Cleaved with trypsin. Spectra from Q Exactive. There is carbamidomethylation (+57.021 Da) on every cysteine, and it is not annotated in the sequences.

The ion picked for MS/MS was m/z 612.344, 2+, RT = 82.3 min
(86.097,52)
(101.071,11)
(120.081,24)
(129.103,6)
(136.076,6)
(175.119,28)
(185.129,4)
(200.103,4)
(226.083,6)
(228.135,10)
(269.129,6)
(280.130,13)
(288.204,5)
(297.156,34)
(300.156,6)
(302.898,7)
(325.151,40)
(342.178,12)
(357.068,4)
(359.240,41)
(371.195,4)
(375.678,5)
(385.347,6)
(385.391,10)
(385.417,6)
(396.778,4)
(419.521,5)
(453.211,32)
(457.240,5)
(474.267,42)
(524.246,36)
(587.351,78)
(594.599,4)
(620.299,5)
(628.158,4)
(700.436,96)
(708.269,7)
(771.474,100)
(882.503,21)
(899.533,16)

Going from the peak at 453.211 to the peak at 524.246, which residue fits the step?
Here the gap is 71.035, a match for alanine (A) with its residue mass of 71.037.

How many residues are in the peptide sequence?
11 amino acid residues.

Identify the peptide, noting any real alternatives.
[-17.0265]-QNVQAIIDALR
ID confidence: almost certain, 99%

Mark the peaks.
immonium L/I 86.097
immonium Q 101.071
y1 175.119
int. AI 185.129
int. QA 200.103
b2 226.083
int. VQ 228.135
y2 288.204
a3 297.156
int. IDA 300.156
b3 325.151
int. NVQ 342.178
y3 359.240
b4 453.211
y4-NH3 457.240
y4 474.267
b5 524.246
y5 587.351
b6-NH3 620.299
y6 700.436
y7 771.474
y8-NH3 882.503
y8 899.533

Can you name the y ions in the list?
y1, y2, y3, y4, y5, y6, y7 and y8.

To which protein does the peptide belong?
Flagellar biosynthesis protein FlhA (flhA, A0A0B7H2X5, Treponema phagedenis), residues 504 to 514.

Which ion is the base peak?
The ion observed at m/z 771.474 is y7. It represents the last 7 residues (AIIDALR), charge 1+.

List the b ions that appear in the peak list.
b2, b3, b4 and b5.